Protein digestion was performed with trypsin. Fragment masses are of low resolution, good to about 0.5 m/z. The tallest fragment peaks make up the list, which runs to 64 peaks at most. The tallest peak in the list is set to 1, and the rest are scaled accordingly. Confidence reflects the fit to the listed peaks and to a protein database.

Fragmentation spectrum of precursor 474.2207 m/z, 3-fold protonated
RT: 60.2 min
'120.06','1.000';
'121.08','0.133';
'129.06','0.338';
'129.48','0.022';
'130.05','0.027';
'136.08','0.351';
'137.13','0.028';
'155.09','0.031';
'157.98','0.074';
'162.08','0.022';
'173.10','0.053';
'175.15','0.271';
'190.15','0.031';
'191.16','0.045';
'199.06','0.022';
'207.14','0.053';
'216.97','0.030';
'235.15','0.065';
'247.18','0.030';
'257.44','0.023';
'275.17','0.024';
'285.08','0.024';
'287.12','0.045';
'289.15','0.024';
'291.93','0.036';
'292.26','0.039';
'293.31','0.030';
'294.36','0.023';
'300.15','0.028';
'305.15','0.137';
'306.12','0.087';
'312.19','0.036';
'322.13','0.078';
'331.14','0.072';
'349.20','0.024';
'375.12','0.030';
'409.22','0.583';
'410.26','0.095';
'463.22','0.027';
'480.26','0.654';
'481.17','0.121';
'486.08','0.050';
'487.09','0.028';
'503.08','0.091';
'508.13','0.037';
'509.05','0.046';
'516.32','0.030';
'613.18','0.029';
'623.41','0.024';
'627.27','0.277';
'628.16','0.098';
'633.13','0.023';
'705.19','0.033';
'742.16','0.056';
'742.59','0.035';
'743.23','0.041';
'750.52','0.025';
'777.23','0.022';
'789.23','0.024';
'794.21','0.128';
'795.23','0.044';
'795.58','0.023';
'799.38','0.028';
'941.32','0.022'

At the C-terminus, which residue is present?
Arginine, written R.

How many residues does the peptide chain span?
It has 12 residues.

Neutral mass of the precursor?
1419.640 Da, obtained as 3 × (m/z − 1.00728).

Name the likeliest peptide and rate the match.
YKTDNGDFASFR
Match probability: 0.98

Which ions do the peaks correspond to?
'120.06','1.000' immonium F;
'121.08','0.133' none;
'129.06','0.338' none;
'129.48','0.022' none;
'130.05','0.027' none;
'136.08','0.351' immonium Y;
'137.13','0.028' none;
'155.09','0.031' none;
'157.98','0.074' none;
'162.08','0.022' none;
'173.10','0.053' none;
'175.15','0.271' y1;
'190.15','0.031' none;
'191.16','0.045' none;
'199.06','0.022' none;
'207.14','0.053' none;
'216.97','0.030' none;
'235.15','0.065' none;
'247.18','0.030' none;
'257.44','0.023' none;
'275.17','0.024' none;
'285.08','0.024' none;
'287.12','0.045' none;
'289.15','0.024' none;
'291.93','0.036' none;
'292.26','0.039' b2;
'293.31','0.030' none;
'294.36','0.023' none;
'300.15','0.028' none;
'305.15','0.137' y2-NH3;
'306.12','0.087' none;
'312.19','0.036' none;
'322.13','0.078' y2;
'331.14','0.072' none;
'349.20','0.024' none;
'375.12','0.030' b3-H2O;
'409.22','0.583' y3;
'410.26','0.095' y3 M+1;
'463.22','0.027' none;
'480.26','0.654' y4;
'481.17','0.121' y4 M+1;
'486.08','0.050' none;
'487.09','0.028' none;
'503.08','0.091' none;
'508.13','0.037' b4;
'509.05','0.046' none;
'516.32','0.030' none;
'613.18','0.029' none;
'623.41','0.024' none;
'627.27','0.277' y5;
'628.16','0.098' y5 M+1;
'633.13','0.023' none;
'705.19','0.033' none;
'742.16','0.056' y6;
'742.59','0.035' none;
'743.23','0.041' none;
'750.52','0.025' none;
'777.23','0.022' none;
'789.23','0.024' none;
'794.21','0.128' b7;
'795.23','0.044' b7 M+1;
'795.58','0.023' none;
'799.38','0.028' y7;
'941.32','0.022' b8